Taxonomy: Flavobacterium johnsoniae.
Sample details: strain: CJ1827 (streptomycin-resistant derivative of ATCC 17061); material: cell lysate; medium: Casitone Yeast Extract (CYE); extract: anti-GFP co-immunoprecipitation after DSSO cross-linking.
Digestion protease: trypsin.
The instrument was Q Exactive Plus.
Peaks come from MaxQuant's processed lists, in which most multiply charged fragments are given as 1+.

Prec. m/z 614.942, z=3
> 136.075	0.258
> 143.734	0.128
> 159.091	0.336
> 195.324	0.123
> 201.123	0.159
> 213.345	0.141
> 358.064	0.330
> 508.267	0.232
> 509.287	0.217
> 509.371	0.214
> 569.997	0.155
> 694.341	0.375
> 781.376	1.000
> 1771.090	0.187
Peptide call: SM[+15.9949]ENVAGEDLSWFWR [60%]
Precursor neutral mass: 1841.804 Da
Annotation: y(5) = 781.376 | y(4) = 694.341 | imm(W) = 159.091 | y(3) = 508.267 | internal LS = 201.123